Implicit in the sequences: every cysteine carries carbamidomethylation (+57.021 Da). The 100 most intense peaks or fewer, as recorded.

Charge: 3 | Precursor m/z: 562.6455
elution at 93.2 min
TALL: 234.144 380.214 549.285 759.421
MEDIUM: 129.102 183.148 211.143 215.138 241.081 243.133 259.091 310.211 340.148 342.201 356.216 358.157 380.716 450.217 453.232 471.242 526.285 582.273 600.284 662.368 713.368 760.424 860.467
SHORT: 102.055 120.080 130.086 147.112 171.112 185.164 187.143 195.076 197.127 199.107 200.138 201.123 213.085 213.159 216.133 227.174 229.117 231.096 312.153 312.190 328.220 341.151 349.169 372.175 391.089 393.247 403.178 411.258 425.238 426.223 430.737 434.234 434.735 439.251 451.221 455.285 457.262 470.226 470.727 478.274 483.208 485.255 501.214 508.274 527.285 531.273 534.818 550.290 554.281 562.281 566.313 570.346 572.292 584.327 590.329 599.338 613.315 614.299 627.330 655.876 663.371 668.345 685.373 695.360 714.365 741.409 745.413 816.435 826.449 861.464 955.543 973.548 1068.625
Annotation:
  102.06 a1
  129.10 y1-H2O
  130.09 y1-NH3
  147.11 y1
  171.11 internal TP-CO
  183.15 internal PI-CO
  185.16 internal VL-CO
  187.14 internal LT-CO
  197.13 internal LT-H2O
  199.11 internal TP
  201.12 internal VT
  211.14 internal PI
  213.16 internal VL
  215.14 internal LT
  216.13 y2-H2O
  227.17 internal LL
  229.12 internal EV
  231.10 a2
  234.14 y2
  241.08 b2-H2O
  243.13 internal LE
  259.09 b2
  310.21 internal PIV
  312.19 internal LTP
  328.22 internal LLT
  340.15 b3-H2O
  341.15 b3-H2O isotope
  342.20 internal EVL
  349.17 y3
  356.22 internal LEL
  358.16 b3
  380.21 y7++
  380.72 y7++ isotope
  403.18 internal VTDS
  411.26 internal TPIV
  430.74 y8++
  450.22 y4
  451.22 y4 isotope
  453.23 b4-H2O
  455.29 internal VLEL
  457.26 internal ELLT
  471.24 b4
  478.27 y9-H2O++
  526.29 internal PIVTD
  527.29 internal PIVTD isotope
  531.27 y5-H2O
  534.82 y10-H2O++
  549.29 y5
  550.29 y5 isotope
  572.29 a5
  582.27 b5-H2O
  599.34 y11-H2O++
  600.28 b5
  613.32 internal PIVTDS
  655.88 y12-H2O++
  662.37 y6
  663.37 y6 isotope
  685.37 a6
  695.36 b6-H2O
  713.37 b6
  714.37 b6 isotope
  741.41 y7-H2O
  759.42 y7
  760.42 y7 isotope
  826.45 b7
  860.47 y8
  861.46 y8 isotope
  955.54 y9-H2O
  973.55 y9
  1068.63 y10-H2O
What it could be:
#1 EEVLELLTPIVTDSK [very high, 99%]
Mods: none
Molecular formula: C75H128N16O27
Monoisotopic mass: 1684.9135 Da
Precursor mass error: +0.7 ppm
Cleavages seen: 13 of 14
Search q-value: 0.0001

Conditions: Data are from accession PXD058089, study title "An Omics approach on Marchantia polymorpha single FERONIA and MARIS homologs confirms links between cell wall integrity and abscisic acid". Sample source (organism): Marchantia polymorpha. Sample conditions: run type: fraction series; material: thallus with rhizoids; pooled conditions: Tak-1, Tak-2, Mpfer-1, Mpmri-1; extract: strong cation exchange fractionation; fraction: SCX fraction 5. Cleaved with trypsin. Measured on Q Exactive Plus (HCD).